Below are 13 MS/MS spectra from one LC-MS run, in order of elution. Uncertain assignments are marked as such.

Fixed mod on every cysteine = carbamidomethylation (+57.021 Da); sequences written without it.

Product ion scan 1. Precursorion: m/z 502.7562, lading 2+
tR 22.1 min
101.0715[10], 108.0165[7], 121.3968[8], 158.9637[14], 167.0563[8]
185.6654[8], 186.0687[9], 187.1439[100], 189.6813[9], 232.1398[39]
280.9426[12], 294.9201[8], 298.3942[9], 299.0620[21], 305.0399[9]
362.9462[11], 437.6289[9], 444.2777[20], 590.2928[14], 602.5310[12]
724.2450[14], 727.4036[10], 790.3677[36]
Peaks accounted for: 187.1439 a2; 232.1398 y2; 590.2928 y6; 790.3677 y8
Call: TLAEATADGR - 0.90
Calculated mass: 1003.4934 Da

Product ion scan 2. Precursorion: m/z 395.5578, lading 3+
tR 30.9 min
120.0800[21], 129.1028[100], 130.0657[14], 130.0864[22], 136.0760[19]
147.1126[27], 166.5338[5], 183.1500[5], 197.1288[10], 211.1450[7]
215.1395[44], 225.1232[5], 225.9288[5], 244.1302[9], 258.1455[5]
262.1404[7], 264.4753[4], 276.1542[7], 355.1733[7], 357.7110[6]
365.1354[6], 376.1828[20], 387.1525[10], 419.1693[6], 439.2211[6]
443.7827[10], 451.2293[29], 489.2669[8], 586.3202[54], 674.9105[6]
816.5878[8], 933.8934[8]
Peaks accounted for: 129.1028 y1-H2O; 130.0864 y1-NH3; 147.1126 y1; 183.1500 int. PI-CO; 211.1450 int. PI; 215.1395 a2; 225.1232 b2-H2O; 244.1302 y2-H2O; 262.1404 y2; 357.7110 y6 2+; 376.1828 y3; 489.2669 y4; 586.3202 y5
Call: LELDKPINDK - 0.99
Calculated mass: 1183.6449 Da

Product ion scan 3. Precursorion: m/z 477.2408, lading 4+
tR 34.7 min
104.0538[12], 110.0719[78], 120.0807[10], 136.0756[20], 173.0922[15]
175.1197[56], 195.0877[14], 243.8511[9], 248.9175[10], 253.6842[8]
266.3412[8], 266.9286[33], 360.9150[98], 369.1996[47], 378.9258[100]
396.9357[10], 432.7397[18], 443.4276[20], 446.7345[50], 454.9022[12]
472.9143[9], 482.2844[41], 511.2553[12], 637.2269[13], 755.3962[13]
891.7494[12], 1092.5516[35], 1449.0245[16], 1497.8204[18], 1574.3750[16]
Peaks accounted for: 104.0538 immonium M; 110.0719 immonium H; 175.1197 y1; 195.0877 int. GH; 369.1996 y3; 446.7345 b7 2+; 482.2844 y4; 511.2553 b8 2+; 755.3962 b6; 1092.5516 b9
Call: ERVEQLHEANSMLGHR - 0.90
Calculated mass: 1904.9275 Da

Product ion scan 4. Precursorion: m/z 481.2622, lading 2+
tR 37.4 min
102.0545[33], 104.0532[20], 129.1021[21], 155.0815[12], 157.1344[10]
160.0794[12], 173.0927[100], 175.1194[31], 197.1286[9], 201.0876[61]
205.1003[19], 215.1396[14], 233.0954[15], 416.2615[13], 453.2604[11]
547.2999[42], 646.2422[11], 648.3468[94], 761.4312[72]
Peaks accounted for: 102.0545 immonium E; 104.0532 immonium M; 173.0927 a2; 175.1194 y1; 197.1286 int. IT-H2O; 201.0876 b2; 205.1003 int. TM-CO; 215.1396 int. IT; 233.0954 int. TM; 416.2615 y3; 547.2999 y4; 648.3468 y5; 761.4312 y6
Call: AEITMLQR - 0.99
Calculated mass: 960.5063 Da

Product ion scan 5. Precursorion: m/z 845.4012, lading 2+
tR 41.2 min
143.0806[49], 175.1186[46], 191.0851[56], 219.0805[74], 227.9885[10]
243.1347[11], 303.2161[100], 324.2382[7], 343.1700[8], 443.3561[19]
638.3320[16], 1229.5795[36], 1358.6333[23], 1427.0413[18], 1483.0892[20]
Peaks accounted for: 175.1186 y1; 191.0851 a2; 219.0805 b2; 243.1347 int. IE; 303.2161 y2; 638.3320 y5; 1229.5795 y10; 1358.6333 y11
Call: SMIESYNNLYGDKR - 0.90
Calculated mass: 1688.7828 Da

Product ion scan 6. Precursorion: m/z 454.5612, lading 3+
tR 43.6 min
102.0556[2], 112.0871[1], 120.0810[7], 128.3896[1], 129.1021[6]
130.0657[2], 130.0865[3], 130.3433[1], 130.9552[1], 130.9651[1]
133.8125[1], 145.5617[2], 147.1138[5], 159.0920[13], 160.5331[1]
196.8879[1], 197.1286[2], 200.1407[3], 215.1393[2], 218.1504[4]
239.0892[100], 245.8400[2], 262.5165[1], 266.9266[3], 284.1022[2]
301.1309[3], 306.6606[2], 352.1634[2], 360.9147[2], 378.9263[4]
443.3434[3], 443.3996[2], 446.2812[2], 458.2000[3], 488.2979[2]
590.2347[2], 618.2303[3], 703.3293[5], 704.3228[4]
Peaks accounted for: 102.0556 immonium E; 112.0871 immonium R-NH3; 129.1021 y1-H2O; 130.0865 y1-NH3; 147.1138 y1; 159.0920 immonium W; 200.1407 y2-H2O; 218.1504 y2; 458.2000 b4; 590.2347 a5; 618.2303 b5
Call: GERDCLWNIAK - 0.90
Calculated mass: 1360.6558 Da

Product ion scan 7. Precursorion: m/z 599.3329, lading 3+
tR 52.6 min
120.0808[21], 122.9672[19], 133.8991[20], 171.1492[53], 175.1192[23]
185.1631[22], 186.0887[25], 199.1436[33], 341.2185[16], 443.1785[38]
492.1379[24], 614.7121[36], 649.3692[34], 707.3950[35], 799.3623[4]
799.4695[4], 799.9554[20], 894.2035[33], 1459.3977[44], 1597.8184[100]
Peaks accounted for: 171.1492 a2; 175.1192 y1; 186.0887 int. GQ; 199.1436 b2; 649.3692 y12 2+; 1597.8184 y15
Call: VVGQDQAVQAVADAIRR - 0.60

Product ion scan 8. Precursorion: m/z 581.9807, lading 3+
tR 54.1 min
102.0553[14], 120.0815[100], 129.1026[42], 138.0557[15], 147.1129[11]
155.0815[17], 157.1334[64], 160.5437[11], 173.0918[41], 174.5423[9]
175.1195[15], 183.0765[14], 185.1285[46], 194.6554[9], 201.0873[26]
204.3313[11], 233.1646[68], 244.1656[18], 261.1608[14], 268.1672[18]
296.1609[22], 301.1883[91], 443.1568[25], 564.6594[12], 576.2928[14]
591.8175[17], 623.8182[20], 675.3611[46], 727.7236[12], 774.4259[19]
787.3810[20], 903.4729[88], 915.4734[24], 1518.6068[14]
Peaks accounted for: 102.0553 a1; 129.1026 y1-H2O; 147.1129 y1; 173.0918 a2; 183.0765 b2-H2O; 201.0873 b2; 244.1656 y2; 296.1609 b3-H2O; 301.1883 y3; 576.2928 parent-NH3 3+; 591.8175 b11-NH3 2+; 623.8182 y11 2+; 787.3810 y7; 915.4734 y8
Call: EALAIAM(+15.99)IKELEDGPK - 0.90
Calculated mass: 1742.9124 Da

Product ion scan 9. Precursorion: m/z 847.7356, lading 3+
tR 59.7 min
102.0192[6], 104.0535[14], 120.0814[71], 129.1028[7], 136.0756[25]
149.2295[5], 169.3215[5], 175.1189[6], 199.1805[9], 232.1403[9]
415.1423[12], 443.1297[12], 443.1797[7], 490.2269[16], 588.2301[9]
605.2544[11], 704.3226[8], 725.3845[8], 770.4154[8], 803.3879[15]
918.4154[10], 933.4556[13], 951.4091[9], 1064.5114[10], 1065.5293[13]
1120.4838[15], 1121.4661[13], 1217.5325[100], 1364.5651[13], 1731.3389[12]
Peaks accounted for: 104.0535 immonium M; 120.0814 immonium F; 136.0756 immonium Y; 175.1189 y1; 199.1805 a2; 232.1403 y2; 490.2269 y4; 588.2301 y5-NH3; 605.2544 y5; 704.3226 y6; 770.4154 b7; 803.3879 y7; 918.4154 y8; 933.4556 b8; 1064.5114 b9; 1120.4838 y10; 1217.5325 y11
Call: LINKDDAYMIFPSDDVVDEEGR - 0.99
Calculated mass: 2540.1741 Da

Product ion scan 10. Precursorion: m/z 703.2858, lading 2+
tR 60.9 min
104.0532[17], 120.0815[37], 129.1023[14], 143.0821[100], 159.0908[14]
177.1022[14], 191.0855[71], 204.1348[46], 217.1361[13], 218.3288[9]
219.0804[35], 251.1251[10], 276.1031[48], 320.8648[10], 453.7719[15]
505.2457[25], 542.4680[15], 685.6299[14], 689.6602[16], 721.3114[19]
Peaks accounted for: 104.0532 immonium M; 120.0815 immonium F; 129.1023 y1-H2O; 159.0908 immonium W; 191.0855 a2; 204.1348 y2; 219.0804 b2; 276.1031 b3; 505.2457 y4; 721.3114 y6
Call: SMGFMMSEWDGK - 0.90
Calculated mass: 1404.5512 Da

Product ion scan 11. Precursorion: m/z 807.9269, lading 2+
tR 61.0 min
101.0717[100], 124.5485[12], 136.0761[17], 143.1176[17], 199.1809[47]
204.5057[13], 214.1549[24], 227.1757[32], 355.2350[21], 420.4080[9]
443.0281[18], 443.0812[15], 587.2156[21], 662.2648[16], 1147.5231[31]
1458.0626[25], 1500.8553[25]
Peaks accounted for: 101.0717 immonium Q; 199.1809 a2; 227.1757 b2; 355.2350 b3; 587.2156 int. PDDMQ; 1147.5231 y10
Call: LLQLPDDMQTALEK - 0.60

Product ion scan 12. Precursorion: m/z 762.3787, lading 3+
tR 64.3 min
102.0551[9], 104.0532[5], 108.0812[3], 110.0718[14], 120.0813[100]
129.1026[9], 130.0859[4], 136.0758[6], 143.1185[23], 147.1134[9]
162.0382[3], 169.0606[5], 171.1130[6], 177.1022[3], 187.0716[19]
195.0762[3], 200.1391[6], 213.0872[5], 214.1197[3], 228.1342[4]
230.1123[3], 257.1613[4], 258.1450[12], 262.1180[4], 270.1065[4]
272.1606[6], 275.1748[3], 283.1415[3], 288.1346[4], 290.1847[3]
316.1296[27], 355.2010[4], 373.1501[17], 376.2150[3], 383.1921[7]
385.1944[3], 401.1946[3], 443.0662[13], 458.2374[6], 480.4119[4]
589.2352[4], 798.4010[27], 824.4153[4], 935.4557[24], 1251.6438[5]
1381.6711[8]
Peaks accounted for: 102.0551 a1; 104.0532 immonium M; 110.0718 immonium H; 120.0813 immonium F; 129.1026 y1-H2O; 130.0859 y1-NH3; 136.0758 immonium Y; 143.1185 int. GI-CO; 147.1134 y1; 169.0606 b2-H2O; 171.1130 int. GI; 187.0716 b2; 230.1123 int. TQ; 257.1613 y2-H2O; 258.1450 y2-NH3; 262.1180 int. GFG; 272.1606 int. TGL; 275.1748 y2; 316.1296 b3-H2O; 373.1501 b4-H2O; 376.2150 y3; 798.4010 y7; 935.4557 y8; 1381.6711 y12
Call: EGFGIETGLMTTIHSYTATQK - 0.90
Calculated mass: 2284.1045 Da

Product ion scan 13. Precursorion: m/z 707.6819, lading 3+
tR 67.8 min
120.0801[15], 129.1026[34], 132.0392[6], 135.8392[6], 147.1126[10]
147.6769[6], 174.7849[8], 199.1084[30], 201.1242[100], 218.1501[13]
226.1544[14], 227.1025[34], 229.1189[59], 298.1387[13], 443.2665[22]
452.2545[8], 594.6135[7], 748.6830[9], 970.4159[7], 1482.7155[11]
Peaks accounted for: 120.0801 immonium F; 129.1026 y1-H2O; 147.1126 y1; 199.1084 int. PE-CO; 201.1242 a2; 218.1501 y2; 226.1544 int. PK; 227.1025 int. PE; 229.1189 b2; 298.1387 int. PEA; 452.2545 y4; 970.4159 y8; 1482.7155 y12
Call: DLLPEAPKTWEEMESFAK - 0.90
Calculated mass: 2120.0136 Da

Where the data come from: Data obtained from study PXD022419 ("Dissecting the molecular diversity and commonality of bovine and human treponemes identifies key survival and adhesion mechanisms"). The enzyme used for digestion was trypsin. Run on Q Exactive.